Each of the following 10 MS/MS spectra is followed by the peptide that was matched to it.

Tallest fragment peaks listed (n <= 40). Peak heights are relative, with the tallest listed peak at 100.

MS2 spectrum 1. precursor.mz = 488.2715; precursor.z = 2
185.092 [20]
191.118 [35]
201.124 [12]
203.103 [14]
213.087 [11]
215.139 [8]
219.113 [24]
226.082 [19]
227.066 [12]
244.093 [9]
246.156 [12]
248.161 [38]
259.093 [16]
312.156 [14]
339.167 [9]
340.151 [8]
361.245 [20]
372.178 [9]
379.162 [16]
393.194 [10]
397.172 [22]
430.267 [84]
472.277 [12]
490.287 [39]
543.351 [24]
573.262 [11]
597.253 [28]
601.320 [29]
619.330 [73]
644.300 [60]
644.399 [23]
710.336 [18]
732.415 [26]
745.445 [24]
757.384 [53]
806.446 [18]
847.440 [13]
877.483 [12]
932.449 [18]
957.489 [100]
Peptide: ETTTLPSVK
Certainty: 0.99
Close rivals: none
Elemental formula: C42H74N10O16; Share of listed intensity explained: 18%; Cleavages seen: 4 of 8; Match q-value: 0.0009; Species: Saccharomyces cerevisiae
Ions assigned:
- y4+, 430.267
- y7+, 745.445
- y5+, 543.351
- y6+, 644.399
- a2+, 203.103
- b2-H2O+, 213.087

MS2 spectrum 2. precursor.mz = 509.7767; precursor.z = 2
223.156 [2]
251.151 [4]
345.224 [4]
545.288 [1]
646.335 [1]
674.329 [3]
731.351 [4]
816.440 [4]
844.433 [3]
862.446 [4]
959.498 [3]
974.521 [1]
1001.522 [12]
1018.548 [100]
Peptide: RGMTVEGLR
Certainty: 0.90
Close rivals: none
Elemental formula: C41H75N15O13S; Share of listed intensity explained: 85%; Cleavages seen: 5 of 8; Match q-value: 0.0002; Species: Saccharomyces cerevisiae
Ions assigned:
- precursor+, 1018.548
- y8+, 862.446
- y3+, 345.224
- a8+, 816.440
- b7+, 731.351
- b6+, 674.329
- b8+, 844.433
- a6+, 646.335
- b5+, 545.288

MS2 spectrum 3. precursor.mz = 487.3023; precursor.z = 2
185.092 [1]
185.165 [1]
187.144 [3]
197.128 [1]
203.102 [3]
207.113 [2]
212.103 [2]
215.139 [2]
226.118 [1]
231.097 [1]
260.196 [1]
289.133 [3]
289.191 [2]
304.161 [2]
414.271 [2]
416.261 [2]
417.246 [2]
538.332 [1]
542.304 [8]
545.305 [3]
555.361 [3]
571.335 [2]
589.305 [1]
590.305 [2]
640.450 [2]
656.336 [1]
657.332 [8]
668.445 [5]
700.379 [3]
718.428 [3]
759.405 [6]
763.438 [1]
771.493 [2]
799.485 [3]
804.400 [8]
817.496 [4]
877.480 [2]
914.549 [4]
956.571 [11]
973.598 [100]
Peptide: RVVSLIMR
Certainty: 0.90
Close rivals: none
Elemental formula: C42H80N14O10S; Share of listed intensity explained: 59%; Cleavages seen: 5 of 7; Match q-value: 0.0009; Species: Saccharomyces cerevisiae
Ions assigned:
- precursor+, 973.598
- b6+, 668.445
- y7+, 817.496
- b7+, 799.485
- b5+, 555.361
- y6+, 718.428
- y2-NH3+, 289.133
- a7+, 771.493
- a6+, 640.450
- b5-NH3+, 538.332

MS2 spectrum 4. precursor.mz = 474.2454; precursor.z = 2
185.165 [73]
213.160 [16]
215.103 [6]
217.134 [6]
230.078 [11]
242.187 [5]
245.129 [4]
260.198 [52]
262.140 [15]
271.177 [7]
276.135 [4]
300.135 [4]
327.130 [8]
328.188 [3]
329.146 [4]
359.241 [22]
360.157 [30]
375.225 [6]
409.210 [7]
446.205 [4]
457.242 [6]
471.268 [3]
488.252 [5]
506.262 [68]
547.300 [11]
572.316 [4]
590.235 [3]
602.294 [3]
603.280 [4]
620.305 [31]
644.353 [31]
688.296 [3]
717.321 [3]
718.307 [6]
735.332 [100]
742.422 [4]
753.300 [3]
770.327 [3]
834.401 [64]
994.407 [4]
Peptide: IVDNPFDK
Certainty: 0.99
Close rivals: none
Elemental formula: C43H66N10O14; Share of listed intensity explained: 72%; Cleavages seen: 6 of 7; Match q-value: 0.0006; Species: Saccharomyces cerevisiae
Ions assigned:
- y6+, 735.332
- a2+, 185.165
- y4+, 506.262
- y7+, 834.401
- y5+, 620.305
- int PFD, 360.157
- b2+, 213.160
- y2+, 262.140
- int DN, 230.078
- int DNP, 327.130
- y3+, 409.210
- int VD, 215.103
- y6-NH3+, 718.307
- int PF-CO, 217.134
- y4-H2O+, 488.252
- int VDN, 329.146
- y5-NH3+, 603.280
- int PF, 245.129
- b3+, 328.188
- y5-H2O+, 602.294
- y6-H2O+, 717.321

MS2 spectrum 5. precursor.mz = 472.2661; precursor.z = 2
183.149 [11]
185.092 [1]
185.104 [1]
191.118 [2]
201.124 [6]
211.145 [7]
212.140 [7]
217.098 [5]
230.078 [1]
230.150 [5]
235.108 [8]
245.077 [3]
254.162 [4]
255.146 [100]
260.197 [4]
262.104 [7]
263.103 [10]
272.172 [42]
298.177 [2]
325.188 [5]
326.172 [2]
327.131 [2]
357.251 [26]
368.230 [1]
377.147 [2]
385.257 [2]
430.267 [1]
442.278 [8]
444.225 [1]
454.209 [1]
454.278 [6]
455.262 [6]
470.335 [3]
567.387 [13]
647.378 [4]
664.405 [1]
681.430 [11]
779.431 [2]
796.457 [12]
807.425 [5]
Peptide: FDNPLPIK
Certainty: 0.99
Close rivals: none
Elemental formula: C45H70N10O12; Share of listed intensity explained: 28%; Cleavages seen: 6 of 7; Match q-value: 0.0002; Species: Saccharomyces cerevisiae
Ions assigned:
- y3+, 357.251
- y5+, 567.387
- y7+, 796.457
- y6+, 681.430
- b2+, 263.103
- a2+, 235.108
- int NPL, 325.188
- y2+, 260.197
- y4+, 470.335
- b3+, 377.147
- int DNP, 327.131
- y6-NH3+, 664.405

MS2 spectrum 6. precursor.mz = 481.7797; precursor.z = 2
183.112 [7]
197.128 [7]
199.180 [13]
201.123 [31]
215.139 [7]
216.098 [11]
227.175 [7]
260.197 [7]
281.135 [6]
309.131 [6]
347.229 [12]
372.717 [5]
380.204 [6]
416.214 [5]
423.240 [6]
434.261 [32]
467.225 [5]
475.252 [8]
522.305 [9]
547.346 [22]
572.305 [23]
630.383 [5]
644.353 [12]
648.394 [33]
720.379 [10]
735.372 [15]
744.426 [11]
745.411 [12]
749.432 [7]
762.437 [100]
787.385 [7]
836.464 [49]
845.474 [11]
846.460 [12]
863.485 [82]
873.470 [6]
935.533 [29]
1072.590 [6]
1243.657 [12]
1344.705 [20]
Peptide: VTNTLSSLK
Certainty: 0.99
Close rivals: none
Elemental formula: C41H75N11O15; Share of listed intensity explained: 62%; Cleavages seen: 7 of 8; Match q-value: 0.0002; Species: Saccharomyces cerevisiae
Ions assigned:
- y7+, 762.437
- y8+, 863.485
- y6+, 648.394
- y4+, 434.261
- b2+, 201.123
- y5+, 547.346
- y8-NH3+, 846.460
- y7-NH3+, 745.411
- y3+, 347.229
- int TN, 216.098
- y8-H2O+, 845.474
- y7-H2O+, 744.426
- int TL, 215.139
- y2+, 260.197
- int TL-H2O, 197.128
- b2-H2O+, 183.112
- y8-H2O++, 423.240
- y7-H2O++, 372.717
- y6-H2O+, 630.383
- b4+, 416.214

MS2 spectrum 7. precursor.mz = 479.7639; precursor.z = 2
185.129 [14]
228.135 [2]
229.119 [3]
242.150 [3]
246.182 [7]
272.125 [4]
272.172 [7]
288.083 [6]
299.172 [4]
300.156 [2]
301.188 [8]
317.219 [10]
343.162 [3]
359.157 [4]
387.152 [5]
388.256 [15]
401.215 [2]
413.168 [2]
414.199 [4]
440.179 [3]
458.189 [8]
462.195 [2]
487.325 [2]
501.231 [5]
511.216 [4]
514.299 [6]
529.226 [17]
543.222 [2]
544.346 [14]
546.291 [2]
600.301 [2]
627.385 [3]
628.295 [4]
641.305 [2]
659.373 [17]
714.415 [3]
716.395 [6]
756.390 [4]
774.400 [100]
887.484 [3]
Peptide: AIDDGVAAVK
Certainty: 0.99
Close rivals: none
Elemental formula: C41H71N11O15; Share of listed intensity explained: 70%; Cleavages seen: 8 of 9; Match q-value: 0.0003; Species: Saccharomyces cerevisiae
Ions assigned:
- y8+, 774.400
- y7+, 659.373
- y4+, 388.256
- y6+, 544.346
- b2+, 185.129
- y3+, 317.219
- y2+, 246.182
- int DDG, 288.083
- int DDGV, 387.152
- int DGV, 272.125
- int GVAA, 299.172
- y8-H2O+, 756.390
- int DGVA, 343.162
- y9+, 887.484
- int VAA, 242.150
- int ID, 229.119
- int GVA, 228.135
- b3+, 300.156
- y5+, 487.325

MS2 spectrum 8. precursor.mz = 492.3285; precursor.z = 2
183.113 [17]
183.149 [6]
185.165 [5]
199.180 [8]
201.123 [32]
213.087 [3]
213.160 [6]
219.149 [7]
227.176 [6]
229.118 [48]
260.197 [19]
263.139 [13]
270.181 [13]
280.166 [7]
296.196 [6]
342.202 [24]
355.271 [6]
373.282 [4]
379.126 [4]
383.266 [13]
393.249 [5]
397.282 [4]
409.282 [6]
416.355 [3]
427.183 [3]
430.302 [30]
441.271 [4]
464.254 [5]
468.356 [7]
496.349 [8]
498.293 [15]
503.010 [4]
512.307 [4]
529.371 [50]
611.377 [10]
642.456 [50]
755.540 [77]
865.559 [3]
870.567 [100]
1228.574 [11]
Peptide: IDLLVGILK
Certainty: 0.99
Close rivals: none
Elemental formula: C47H86N10O12; Share of listed intensity explained: 78%; Cleavages seen: 7 of 8; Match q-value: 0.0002; Species: Saccharomyces cerevisiae
Ions assigned:
- y8+, 870.567
- y7+, 755.540
- y6+, 642.456
- y5+, 529.371
- b2+, 229.118
- a2+, 201.123
- y4+, 430.302
- b3+, 342.202
- y2+, 260.197
- int LVG, 270.181
- int LLVG, 383.266
- b6+, 611.377
- int LL-CO, 199.180
- int LV, 213.160
- y3-H2O+, 355.271
- int LL, 227.176
- int LV-CO, 185.165
- int DLLV, 441.271
- y3+, 373.282

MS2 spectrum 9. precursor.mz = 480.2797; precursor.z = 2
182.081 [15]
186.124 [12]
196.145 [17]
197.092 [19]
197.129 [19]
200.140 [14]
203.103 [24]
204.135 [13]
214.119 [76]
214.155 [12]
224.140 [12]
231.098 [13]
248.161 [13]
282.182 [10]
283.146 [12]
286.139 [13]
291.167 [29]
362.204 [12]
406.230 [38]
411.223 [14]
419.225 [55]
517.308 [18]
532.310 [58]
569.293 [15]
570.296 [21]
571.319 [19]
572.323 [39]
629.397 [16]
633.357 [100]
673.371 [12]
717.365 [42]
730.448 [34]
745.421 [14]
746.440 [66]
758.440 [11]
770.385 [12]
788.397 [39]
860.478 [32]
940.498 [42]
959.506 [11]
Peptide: VNITIGASGK
Certainty: 0.99
Close rivals: none
Elemental formula: C41H74N12O14; Share of listed intensity explained: 46%; Cleavages seen: 8 of 9; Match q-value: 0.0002; Species: Saccharomyces cerevisiae
Ions assigned:
- y7+, 633.357
- b2+, 214.119
- y8+, 746.440
- y6+, 532.310
- y5+, 419.225
- y9+, 860.478
- y3+, 291.167
- b2-NH3+, 197.092
- b4-NH3+, 411.223
- y2+, 204.135
- y4+, 362.204
- a2+, 186.124

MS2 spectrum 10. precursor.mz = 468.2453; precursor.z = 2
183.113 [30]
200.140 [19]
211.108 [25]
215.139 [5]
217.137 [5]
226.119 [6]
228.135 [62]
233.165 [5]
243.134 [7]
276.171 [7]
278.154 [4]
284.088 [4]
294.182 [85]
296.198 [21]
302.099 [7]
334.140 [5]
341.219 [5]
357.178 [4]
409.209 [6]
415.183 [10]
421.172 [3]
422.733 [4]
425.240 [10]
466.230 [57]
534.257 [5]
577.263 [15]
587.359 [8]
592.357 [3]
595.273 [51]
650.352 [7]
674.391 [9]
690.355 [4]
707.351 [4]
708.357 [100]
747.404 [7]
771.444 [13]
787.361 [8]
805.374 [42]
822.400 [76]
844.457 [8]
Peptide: LNLEGDFK
Certainty: 0.99
Close rivals: none
Elemental formula: C42H66N10O14; Share of listed intensity explained: 77%; Cleavages seen: 6 of 7; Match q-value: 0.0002; Species: Saccharomyces cerevisiae
Ions assigned:
- y6+, 708.357
- y2+, 294.182
- y7+, 822.400
- b2+, 228.135
- y4+, 466.230
- y5+, 595.273
- y7-NH3+, 805.374
- b2-NH3+, 211.108
- a2+, 200.140
- y5-H2O+, 577.263
- int LEGD, 415.183
- y2-H2O+, 276.171
- int LE, 243.134
- int EGD, 302.099
- y3+, 409.209
- b3+, 341.219
- int LE-CO, 215.139
- int NLE, 357.178
- int EGD-H2O, 284.088

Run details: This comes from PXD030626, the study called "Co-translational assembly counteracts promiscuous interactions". The sample was sourced from Saccharomyces cerevisiae. The study asks whether structural motifs in yeast nucleoporins drive co-translational assembly of nuclear pore subcomplexes. Quantitative mass spectrometry of StrepII-tagged Nsp1 pull-downs compared complex composition between Nup57 wild-type and Nup57 mutant strains (alpha-beta domain deletion and CCS1 chimeras with Nup82). Experimental condition: material: affinity pull-down eluate. The proteins underwent trypsin digestion. Spectrometer: Orbitrap Fusion Lumos. Fragment peaks have been charge-reduced to 1+ wherever their charge could be determined.